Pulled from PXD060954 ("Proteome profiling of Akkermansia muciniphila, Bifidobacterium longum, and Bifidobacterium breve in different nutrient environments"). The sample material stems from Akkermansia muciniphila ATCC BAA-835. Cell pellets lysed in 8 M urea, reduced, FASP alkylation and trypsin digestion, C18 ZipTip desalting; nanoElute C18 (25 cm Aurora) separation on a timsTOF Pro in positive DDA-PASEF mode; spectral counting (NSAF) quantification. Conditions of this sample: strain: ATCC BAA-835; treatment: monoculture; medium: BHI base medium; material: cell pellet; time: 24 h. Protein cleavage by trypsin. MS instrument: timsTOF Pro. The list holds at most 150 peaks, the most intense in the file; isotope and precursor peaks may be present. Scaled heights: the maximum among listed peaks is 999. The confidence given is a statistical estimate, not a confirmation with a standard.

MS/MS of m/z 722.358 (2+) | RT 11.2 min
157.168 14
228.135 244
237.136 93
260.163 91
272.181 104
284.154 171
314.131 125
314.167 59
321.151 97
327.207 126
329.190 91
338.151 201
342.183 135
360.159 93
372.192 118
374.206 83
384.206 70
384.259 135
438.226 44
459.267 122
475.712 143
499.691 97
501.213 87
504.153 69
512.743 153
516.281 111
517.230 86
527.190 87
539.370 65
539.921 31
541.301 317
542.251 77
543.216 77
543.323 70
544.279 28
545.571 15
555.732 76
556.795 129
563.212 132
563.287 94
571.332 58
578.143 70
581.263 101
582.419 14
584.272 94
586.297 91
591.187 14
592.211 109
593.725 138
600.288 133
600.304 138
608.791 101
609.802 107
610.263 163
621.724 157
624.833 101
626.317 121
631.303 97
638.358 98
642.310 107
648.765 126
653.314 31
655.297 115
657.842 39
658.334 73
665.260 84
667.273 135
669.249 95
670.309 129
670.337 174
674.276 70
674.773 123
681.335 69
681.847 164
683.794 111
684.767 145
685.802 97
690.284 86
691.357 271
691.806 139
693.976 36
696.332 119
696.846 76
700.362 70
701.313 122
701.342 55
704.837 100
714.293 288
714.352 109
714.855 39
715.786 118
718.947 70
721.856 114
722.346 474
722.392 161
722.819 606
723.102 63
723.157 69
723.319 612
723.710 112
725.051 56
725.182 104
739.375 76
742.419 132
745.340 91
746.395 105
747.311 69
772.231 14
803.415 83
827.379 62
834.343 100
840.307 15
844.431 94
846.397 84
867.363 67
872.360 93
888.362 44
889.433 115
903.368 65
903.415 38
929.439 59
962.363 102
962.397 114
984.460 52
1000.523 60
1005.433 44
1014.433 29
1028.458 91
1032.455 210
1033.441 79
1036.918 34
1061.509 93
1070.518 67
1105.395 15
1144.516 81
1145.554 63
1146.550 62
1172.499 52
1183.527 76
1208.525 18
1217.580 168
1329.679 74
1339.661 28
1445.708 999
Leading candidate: NIAIEGTNDAANP(+15.99)K
How sure: 40%
Fragment assignments:
mz,ion
541.30,b5
228.14,b2
1032.46,y10
600.29,y12-17^2+
516.28,y5
608.79,y12^2+
631.30,y6
260.16,y2
745.34,y7
846.40,y8
374.21,y3
1329.68,y13
1070.52,b11
1145.55,y11
1146.55,y11 isotope
903.42,y9
1014.43,y10-18